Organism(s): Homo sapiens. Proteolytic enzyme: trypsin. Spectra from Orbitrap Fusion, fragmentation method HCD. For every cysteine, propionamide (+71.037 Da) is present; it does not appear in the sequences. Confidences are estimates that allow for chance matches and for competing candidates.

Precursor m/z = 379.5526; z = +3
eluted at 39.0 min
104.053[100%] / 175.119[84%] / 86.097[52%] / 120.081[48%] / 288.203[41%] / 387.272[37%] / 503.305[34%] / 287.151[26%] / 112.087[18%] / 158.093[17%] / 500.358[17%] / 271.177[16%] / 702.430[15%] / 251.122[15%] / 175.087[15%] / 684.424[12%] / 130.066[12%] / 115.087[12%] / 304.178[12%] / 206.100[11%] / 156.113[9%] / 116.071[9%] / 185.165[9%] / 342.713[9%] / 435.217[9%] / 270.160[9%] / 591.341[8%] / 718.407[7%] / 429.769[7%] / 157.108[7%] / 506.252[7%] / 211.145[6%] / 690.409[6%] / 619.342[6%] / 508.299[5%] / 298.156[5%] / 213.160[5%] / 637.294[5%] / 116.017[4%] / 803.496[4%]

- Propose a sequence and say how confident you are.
  MFRW[Oxidation]LVLR
Confidence: probable

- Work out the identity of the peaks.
  imm(L/I) at 86.097; imm(M) at 104.053; imm(R-NH3) at 112.087; imm(F) at 120.081; y1-H2O at 157.108; y1-NH3 at 158.093; y1 at 175.119; internal-LV-CO at 185.165; internal-LV at 213.160; a2 at 251.122; y2-NH3 at 271.177; y2 at 288.203; internal-FR at 304.178; y3 at 387.272; y6++ at 429.769; b3 at 435.217; y4 at 500.358; y7++ at 503.305; internal-FRW[Oxidation] at 506.252; b4 at 637.294; y5 at 702.430

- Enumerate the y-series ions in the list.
  y1, y2, y3, y4, y5, y6 and y7.

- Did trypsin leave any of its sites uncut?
  1, namely after R3.

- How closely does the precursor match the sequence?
  That is an error of +3.1 ppm, since the calculated m/z is 379.5514.

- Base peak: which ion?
  What appears at m/z 104.053 is imm(M), namely the immonium ion of methionine.